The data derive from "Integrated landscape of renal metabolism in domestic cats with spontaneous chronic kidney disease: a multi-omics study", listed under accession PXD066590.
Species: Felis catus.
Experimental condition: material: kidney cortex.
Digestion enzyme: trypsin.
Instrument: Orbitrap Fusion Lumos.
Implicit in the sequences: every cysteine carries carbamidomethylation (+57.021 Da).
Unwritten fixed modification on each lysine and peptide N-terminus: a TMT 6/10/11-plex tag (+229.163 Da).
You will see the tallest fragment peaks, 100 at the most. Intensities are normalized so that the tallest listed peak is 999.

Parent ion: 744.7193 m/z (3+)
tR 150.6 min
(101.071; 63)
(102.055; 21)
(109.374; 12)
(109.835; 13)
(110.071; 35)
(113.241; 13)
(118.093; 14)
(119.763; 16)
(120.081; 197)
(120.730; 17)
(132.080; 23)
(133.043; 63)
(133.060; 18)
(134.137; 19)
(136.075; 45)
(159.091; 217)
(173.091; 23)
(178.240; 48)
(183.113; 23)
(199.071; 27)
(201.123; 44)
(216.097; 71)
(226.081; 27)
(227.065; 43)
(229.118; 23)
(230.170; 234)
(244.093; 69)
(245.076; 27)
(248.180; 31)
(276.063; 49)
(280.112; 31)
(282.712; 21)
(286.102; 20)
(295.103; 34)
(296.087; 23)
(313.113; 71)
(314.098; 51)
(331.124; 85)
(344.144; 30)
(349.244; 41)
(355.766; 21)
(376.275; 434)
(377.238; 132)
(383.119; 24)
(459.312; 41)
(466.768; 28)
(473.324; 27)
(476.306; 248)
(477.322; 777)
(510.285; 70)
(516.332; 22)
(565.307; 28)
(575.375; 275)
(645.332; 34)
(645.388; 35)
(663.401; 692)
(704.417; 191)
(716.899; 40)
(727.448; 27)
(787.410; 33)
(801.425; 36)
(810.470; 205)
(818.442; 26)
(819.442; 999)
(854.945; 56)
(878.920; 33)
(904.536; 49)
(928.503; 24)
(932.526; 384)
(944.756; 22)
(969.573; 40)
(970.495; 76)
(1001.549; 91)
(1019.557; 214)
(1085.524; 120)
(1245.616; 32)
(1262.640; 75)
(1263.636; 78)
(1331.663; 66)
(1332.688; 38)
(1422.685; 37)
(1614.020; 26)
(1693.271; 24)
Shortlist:
1. FVVEDLSQDCFWTK [high, 99%]
Modifications: only the fixed ones
Elemental formula: C97[13C]8H156N20[15N]2O29S
Theoretical neutral mass: 2231.1338 Da
Bonds covered: 13 of 13
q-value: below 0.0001
Source protein: Diaphanous related formin 1 (DIAPH1, A0ABI8AE15)
Position in protein: 808-821
Measured neutral mass: 2231.136 Da
Ion assignments: 101.071 (imm Q) | 102.055 (imm E) | 120.081 (imm F) | 133.043 (imm C(cam)) | 159.091 (imm W) | 183.113 (int(LS-H2O)) | 201.123 (int(LS)) | 216.097 (int(SQ)) | 227.065 (int(ED-H2O)) | 229.118 (int(VE)) | 230.170 (intact tag) | 244.093 (int(QD)) | 245.076 (int(ED)) | 276.063 (int(DC)) | 313.113 (int(SQD-H2O)) | 331.124 (int(SQD)) | 344.144 (int(VED)) | 349.244 (a(1)) | 376.275 (y(1)) | 377.238 (b(1)) | 459.312 (y(2)-H2O) | 476.306 (b(2)) | 477.322 (y(2)) | 575.375 (b(3)) | 645.388 (y(3)-H2O) | 663.401 (y(3)) | 704.417 (b(4)) | 801.425 (b(5)-H2O) | 810.470 (y(4)) | 819.442 (b(5)) | 878.920 (y(12)++) | 904.536 (a(6)) | 932.526 (b(6)) | 970.495 (y(5)) | 1001.549 (b(7)-H2O) | 1019.557 (b(7)) | 1085.524 (y(6)) | 1245.616 (b(9)-NH3) | 1262.640 (b(9)) | 1263.636 (b(9) isotope) | 1422.685 (b(10))